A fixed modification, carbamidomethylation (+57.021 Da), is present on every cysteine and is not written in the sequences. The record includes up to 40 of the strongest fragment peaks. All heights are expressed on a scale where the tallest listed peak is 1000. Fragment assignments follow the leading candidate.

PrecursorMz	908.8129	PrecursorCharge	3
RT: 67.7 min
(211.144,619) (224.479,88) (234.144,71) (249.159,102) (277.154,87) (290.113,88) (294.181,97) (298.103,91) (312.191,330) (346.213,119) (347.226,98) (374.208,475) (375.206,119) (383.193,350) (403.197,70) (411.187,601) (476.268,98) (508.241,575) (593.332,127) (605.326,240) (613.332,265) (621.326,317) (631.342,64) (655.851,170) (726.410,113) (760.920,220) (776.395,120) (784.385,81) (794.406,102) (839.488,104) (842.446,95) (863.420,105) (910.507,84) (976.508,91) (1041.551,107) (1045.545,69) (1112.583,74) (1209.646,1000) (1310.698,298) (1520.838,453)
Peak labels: 211.144 internal LP, 234.144 y2, 249.159 internal LY-CO, 277.154 internal LY, 294.181 internal PIT-H2O, 298.103 b3, 312.191 internal PIT, 347.226 y3, 374.208 internal PLY, 383.193 a4, 411.187 b4, 476.268 y4, 508.241 b5, 593.332 a6, 605.326 y11^2+, 613.332 y5, 621.326 b6, 631.342 internal PLYLGS, 655.851 y12^2+, 726.410 y6, 760.920 y14^2+, 784.385 b7, 839.488 y7, 842.446 y15^2+, 1041.551 y9, 1112.583 y10, 1209.646 y11, 1310.698 y12, 1520.838 y14
Top hit: [Gln->pyro-Glu]-QADLPLYLGSYPITPASDILHELSK
Chance of being right: 99%
Mods: cyclisation to pyroglutamate on the N-terminus
Formula: C126H194N28O39
Theoretical neutral mass: 2723.4058 Da
Precursor mass error: +4.1 ppm
Explained intensity: 87%
Backbone bonds with an ion: 17 of 24
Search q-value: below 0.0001
From protein: 2-oxoacid:acceptor oxidoreductase subunit alpha (OGH68_21405, A0ABY6I9T6)

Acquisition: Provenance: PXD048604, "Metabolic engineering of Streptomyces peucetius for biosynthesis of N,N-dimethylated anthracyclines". The biological material was derived from Streptomyces peucetius subsp. caesius. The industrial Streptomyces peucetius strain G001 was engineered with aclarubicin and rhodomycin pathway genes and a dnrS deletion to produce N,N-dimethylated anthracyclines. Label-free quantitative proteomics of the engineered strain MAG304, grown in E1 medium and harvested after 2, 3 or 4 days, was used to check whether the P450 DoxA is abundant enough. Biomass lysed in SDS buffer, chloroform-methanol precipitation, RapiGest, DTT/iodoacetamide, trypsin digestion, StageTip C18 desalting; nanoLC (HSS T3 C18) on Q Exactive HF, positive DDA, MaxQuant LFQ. Peptides were generated by digestion with trypsin. Run on Q Exactive HF, fragmented with HCD.